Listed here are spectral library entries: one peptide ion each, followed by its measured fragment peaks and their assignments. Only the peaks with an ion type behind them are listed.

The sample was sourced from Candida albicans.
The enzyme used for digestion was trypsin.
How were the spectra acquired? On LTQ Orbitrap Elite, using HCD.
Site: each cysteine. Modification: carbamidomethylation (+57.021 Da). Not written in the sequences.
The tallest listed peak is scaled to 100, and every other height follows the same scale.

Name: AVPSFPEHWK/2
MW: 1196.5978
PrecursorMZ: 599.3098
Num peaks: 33
102.056 4 imm. E
110.072 31 imm. H
120.082 58 imm. F
129.103 20 y1-H2O+
130.087 9 y1-NH3+
143.119 100 a2+
147.114 21 y1+
157.098 39 internal PS-CO
159.093 22 imm. W
167.083 36 internal PS-H2O
171.114 26 b2+
185.093 63 internal PS
207.114 16 internal SF-CO
235.110 6 internal SF
267.111 4 internal EH
314.152 28 internal PSF-H2O
324.147 11 internal HW
332.162 9 internal PSF
333.195 23 y2+
348.678 5 y5++
364.164 19 internal PEH
422.212 7 y6++
470.255 28 y3+
505.251 5 y8-H2O++
511.233 5 internal FPEH
514.257 67 y8++
550.243 9 internal PEHW
678.336 8 y5-H2O+
695.317 12 internal PSFPEH
696.350 96 y5+
843.420 39 y6+
930.453 52 y7+
1027.505 39 y8+
Reliability: 99%

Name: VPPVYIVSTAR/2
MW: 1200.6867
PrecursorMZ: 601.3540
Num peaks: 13
136.077 100 imm. Y
158.093 16 y1-NH3+
169.135 92 a2+
175.120 27 y1+
197.130 75 b2+
503.291 13 y9++
533.308 11 y5+
551.820 51 y10++
646.393 10 y6+
809.456 25 y7+
908.527 10 y8+
988.548 22 y9-NH3+
1005.581 71 y9+
Reliability: 99%

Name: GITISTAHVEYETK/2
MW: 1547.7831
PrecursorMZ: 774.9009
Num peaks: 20
102.056 15 imm. E
110.072 48 imm. H
129.103 100 y1-H2O+
130.087 34 y1-NH3+
136.077 47 imm. Y
143.119 75 a2+
147.114 53 y1+
171.114 64 b2+
244.166 19 a3+
248.162 37 y2+
254.152 48 b3-H2O+
272.162 60 b3+
582.784 14 y10++
669.317 18 y5+
768.380 17 y6+
905.444 20 y7+
976.477 15 y8+
1077.529 16 y9+
1164.560 47 y10+
1277.654 15 y11+
Reliability: 99%

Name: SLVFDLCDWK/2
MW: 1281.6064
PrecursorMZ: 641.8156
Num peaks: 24
120.082 53 imm. F
129.103 15 y1-H2O+
130.087 10 y1-NH3+
147.114 20 y1+
159.093 6 imm. W
173.130 100 a2+
201.125 77 b2+
219.151 11 internal VF-CO
229.119 5 internal DL
247.146 4 internal VF
263.104 6 internal FD
274.123 3 internal LC
276.067 7 internal CD
300.194 9 b3+
333.194 20 y2+
362.173 7 internal VFD
389.152 6 internal DLC
448.221 7 y3+
504.178 4 internal DLCD
608.253 9 y4+
721.338 12 y5+
836.366 15 y6+
983.435 25 y7+
1082.501 11 y8+
Reliability: 99%

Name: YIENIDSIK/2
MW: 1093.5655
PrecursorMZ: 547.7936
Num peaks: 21
102.056 5 imm. E
129.103 40 y1-H2O+
130.087 15 y1-NH3+
136.077 100 imm. Y
147.114 21 y1+
173.129 5 internal SI-CO
200.141 3 internal NI-CO
201.125 7 internal SI
228.135 4 internal NI
229.121 4 internal ID
244.092 4 internal EN
249.161 45 a2+
260.198 5 y2+
277.157 7 b2+
347.230 7 y3+
357.179 3 internal IEN
462.261 6 y4+
689.386 6 y6+
800.420 6 y7-H2O+
818.433 21 y7+
931.516 4 y8+
Reliability: 99%